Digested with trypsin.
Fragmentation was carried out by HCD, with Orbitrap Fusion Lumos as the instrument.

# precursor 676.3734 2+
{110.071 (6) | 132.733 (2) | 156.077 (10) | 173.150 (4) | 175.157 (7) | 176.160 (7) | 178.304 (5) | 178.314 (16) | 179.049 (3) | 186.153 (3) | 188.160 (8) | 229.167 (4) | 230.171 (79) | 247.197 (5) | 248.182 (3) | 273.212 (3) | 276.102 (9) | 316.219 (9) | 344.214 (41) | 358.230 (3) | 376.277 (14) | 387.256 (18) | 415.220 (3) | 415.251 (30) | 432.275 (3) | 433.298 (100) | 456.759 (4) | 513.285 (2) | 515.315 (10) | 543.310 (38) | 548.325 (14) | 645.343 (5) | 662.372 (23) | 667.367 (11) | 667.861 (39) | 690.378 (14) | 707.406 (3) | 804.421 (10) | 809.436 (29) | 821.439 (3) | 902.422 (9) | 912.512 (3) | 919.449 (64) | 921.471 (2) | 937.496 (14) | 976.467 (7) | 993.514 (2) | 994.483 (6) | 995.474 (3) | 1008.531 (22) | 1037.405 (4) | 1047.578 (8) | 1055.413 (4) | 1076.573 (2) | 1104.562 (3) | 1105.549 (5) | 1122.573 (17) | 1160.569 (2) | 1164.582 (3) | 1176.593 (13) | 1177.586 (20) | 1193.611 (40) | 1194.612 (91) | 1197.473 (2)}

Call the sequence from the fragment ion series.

Precursor (2+) at m/z 676.3734: neutral mass 1350.732 Da.

y series, C-terminal residue first, counted from water plus a proton (19.018):
y1 376.277: +357.259 = K(+229.16)
y2 433.298: +57.021 = G
y3 548.325: +115.027 = D
y4 662.372: +114.047 = N
y5 809.436: +147.064 = F
y6 937.496: +128.060 = Q
y7 1008.531: +71.035 = A
Step from the last y ion to MH+: 343.21 = N with the terminal +229.16

b series, N-terminal residue first, counted from a proton (1.007):
b1 344.214: +343.207 = N with the terminal +229.16
b2 415.251: +71.037 = A
b3 543.310: +128.059 = Q
b4 690.378: +147.068 = F
b5 804.421: +114.043 = N
b6 919.449: +115.028 = D
b7 976.467: +57.018 = G
Mass difference, last b ion to MH+ minus H2O: 357.26 = K(+229.16)

Peptide matched to the spectrum: (tmt)-NAQFNDGK(tmt), computed mass 1350.730 Da.

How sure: confident, 99%
Annotated peaks:
376.277: y1
433.298: y2
548.325: y3
662.372: y4
809.436: y5
937.496: y6
1008.531: y7
344.214: b1
415.251: b2
543.310: b3
690.378: b4
804.421: b5
919.449: b6
976.467: b7
645.343: y4-NH3
902.422: b6-NH3
316.219: a1
387.256: a2
515.315: a3
667.367: prec-H2O++
667.861: prec-NH3++
230.171: cleaved tag